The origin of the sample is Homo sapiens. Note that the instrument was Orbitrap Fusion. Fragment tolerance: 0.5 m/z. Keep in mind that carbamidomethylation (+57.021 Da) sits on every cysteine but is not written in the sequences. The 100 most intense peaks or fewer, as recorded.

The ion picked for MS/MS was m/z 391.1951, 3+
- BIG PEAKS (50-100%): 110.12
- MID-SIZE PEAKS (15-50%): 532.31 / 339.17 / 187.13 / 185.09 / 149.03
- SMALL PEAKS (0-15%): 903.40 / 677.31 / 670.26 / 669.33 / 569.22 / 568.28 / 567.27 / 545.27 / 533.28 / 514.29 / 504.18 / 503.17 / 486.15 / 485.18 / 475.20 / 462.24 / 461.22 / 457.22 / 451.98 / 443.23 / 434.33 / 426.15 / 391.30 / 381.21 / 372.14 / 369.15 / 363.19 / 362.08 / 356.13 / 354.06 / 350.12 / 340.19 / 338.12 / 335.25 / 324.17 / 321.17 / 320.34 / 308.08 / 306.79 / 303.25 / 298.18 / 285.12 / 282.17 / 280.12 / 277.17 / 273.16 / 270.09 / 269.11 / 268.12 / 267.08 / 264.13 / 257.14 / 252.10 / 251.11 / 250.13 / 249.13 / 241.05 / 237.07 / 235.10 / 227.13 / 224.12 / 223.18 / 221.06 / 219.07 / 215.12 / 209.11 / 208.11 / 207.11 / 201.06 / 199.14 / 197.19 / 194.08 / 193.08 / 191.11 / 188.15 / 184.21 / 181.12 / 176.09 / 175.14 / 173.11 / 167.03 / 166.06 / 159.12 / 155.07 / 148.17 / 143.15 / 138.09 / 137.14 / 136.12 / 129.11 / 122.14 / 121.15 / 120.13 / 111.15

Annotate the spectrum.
{"110.12": "immonium H", "185.09": "y1", "532.31": "y4", "269.11": "b2", "120.13": "immonium F", "461.22": "y3", "136.12": "immonium Y", "335.25": "y5++", "338.12": "b3-H2O", "503.17": "b4", "533.28": "y4 iso1", "669.33": "y5", "298.18": "y2", "462.24": "y3 iso1", "670.26": "y5 iso1", "504.18": "b4 iso1"}

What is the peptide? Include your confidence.
HMSFHAYIR[Label:13C(6)15N(4)]
Reliability: 0.99
Next best: none

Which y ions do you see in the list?
y1, y2, y3, y4 and y5.

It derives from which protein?
Nuclear protein localization protein 4 homolog (NPLOC4, Q8TAT6), residues 161 to 169.

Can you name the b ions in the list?
b2 and b4.